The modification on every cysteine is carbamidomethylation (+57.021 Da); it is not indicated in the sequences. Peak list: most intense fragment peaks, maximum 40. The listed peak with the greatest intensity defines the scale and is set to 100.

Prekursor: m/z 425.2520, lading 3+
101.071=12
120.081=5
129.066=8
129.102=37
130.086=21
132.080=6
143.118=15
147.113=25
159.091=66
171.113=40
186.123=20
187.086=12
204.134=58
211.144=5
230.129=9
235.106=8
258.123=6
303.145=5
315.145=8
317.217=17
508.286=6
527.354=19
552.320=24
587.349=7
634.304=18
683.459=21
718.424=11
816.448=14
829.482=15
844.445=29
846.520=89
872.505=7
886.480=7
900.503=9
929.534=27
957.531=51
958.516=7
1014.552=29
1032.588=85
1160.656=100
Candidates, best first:
1. LGAWYRPLLGK | 99%
Mods: none; Molecular formula: C62H96N16O13; Monoisotopic mass: 1272.7343 Da; Mass error: -0.1 ppm; Matched intensity: 85%; Bond coverage: 10 of 10; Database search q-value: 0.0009; Protein match: Uncharacterized protein (SMACR_02671, A0A8S9A356); Location: 108-118; Neutral mass: 1272.734 Da; Residues the ladder does not order: none
Fragment matches: 1160.656 is y10+ | 846.520 is y7+ | 1032.588 is y8+ | 159.091 is imm W | 204.134 is y2+ | 957.531 is b8+ | 171.113 is b2+ | 129.102 is y1-H2O+ | 844.445 is b7+ | 929.534 is a8+ | 147.113 is y1+ | 552.320 is y9++ | 683.459 is y6+ | 130.086 is y1-NH3+ | 186.123 is y2-H2O+ | 527.354 is y5+ | 317.217 is y3+ | 143.118 is a2+ | 816.448 is a7+ | 101.071 is int GA-CO | 230.129 is int AW-CO | 315.145 is int GAW | 129.066 is int GA | 508.286 is y8-NH3++ | 258.123 is int AW | 211.144 is int PL

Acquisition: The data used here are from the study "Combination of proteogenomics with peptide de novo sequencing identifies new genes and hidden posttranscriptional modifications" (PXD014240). This sample is of Sordaria macrospora origin. The sample: strain: R19027 (wild type); genotype: wild type; genome: PRJNA391581; material: mycelium; time: 7 days; medium: BMM liquid medium; method: trypsin digestion, pH 8. The protein sample was treated with trypsin for digestion.